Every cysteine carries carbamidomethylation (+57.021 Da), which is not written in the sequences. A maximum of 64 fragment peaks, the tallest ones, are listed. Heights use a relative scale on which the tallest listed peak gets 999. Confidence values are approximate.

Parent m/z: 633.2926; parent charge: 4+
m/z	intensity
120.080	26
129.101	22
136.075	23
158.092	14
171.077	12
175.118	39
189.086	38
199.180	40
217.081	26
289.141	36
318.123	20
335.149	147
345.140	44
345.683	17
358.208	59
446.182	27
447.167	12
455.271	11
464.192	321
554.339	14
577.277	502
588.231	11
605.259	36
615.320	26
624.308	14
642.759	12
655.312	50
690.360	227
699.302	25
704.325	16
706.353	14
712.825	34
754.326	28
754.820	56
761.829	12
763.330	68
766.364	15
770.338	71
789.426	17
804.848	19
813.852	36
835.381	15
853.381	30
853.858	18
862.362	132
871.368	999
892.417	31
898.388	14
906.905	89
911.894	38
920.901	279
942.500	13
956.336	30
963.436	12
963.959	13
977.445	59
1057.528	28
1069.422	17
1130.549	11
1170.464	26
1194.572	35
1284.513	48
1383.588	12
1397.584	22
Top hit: SEQLNTIRDHDDDSDVLIECR
P(correct): 99%
PTMs: only the fixed ones
Formula: C101H164N32O42S
Calculated mass: 2529.1402 Da
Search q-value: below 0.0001
Protein's organism: Pisum sativum
Measured neutral mass: 2529.141 Da
Assigned peaks:
* 871.368 = b15^2+
* 577.277 = y4
* 464.192 = y3
* 920.901 = b16^2+
* 690.360 = y5
* 335.149 = y2
* 862.362 = b15-H2O^2+
* 770.338 = b13^2+
* 977.445 = b17^2+
* 655.312 = b11^2+
* 345.140 = b3
* 175.118 = y1
* 189.086 = a2
* 911.894 = b16-H2O^2+
* 813.852 = b14^2+
* 289.141 = y4^2+
* 712.825 = b12^2+
* 1057.528 = b9
* 446.182 = y3-H2O
* 217.081 = b2
* 318.123 = y2-NH3
* 804.848 = b14-H2O^2+
* 345.683 = y5^2+
* 789.426 = y6
* 158.092 = y1-NH3
* 942.500 = b8
* 447.167 = y3-NH3
* 761.829 = b13-NH3^2+

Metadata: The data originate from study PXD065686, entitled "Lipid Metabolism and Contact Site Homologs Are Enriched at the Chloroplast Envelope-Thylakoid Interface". The sample was prepared from Lathyrus oleraceus. The sample: material: chloroplast membrane fraction; extract: sucrose gradient membrane fraction, in-gel tryptic digest. enzyme=trypsin. MS used: Orbitrap Eclipse.